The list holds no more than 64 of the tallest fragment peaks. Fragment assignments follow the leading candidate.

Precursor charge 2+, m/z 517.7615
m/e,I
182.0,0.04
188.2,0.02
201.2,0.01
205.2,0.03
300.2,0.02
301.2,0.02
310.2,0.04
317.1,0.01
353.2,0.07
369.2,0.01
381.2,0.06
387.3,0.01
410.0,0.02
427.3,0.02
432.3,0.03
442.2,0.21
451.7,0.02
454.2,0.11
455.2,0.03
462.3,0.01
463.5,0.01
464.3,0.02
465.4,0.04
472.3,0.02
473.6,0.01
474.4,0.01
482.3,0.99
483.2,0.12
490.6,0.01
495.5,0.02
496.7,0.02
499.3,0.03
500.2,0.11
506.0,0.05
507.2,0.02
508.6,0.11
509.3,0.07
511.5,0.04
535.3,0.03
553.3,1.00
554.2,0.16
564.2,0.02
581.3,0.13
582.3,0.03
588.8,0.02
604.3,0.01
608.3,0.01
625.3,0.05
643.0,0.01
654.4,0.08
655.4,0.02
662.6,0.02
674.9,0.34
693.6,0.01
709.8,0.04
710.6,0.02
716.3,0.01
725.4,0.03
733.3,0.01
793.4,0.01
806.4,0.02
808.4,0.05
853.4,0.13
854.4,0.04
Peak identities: {"182.0": "y1", "310.2": "y2", "381.2": "y3", "482.3": "y4", "581.3": "y5", "454.2": "b5", "553.3": "b6", "654.4": "b7", "725.4": "b8", "853.4": "b9", "535.3": "b6-H2O", "508.6": "parent-H2O²⁺", "455.2": "b5 13C", "483.2": "y4 13C", "554.2": "b6 13C", "582.3": "y5 13C", "655.4": "b7 13C", "854.4": "b9 13C"}
Best match: AEGPVVTAQY [0.99]
Modifications: none | Chemical formula: C46H71N11O16 | Mass error: +0.4 ppm | Matched intensity: 66% | Source protein: Kininogen-1 (KNG1, P01042) | Protein's organism: Homo sapiens | Peptide ends: one end was not made by the enzyme | Residues the ladder does not order: A1-V5

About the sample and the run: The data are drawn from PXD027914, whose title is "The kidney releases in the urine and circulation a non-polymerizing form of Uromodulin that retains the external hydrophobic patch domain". Sample: Homo sapiens. Sample details: method: Orbitrap Fusion Lumos, chymotrypsin digest, CID. The protease used was chymotrypsin. Tandem mass spectra were obtained by CID. The fragment scans are low resolution (about ±0.5 m/z).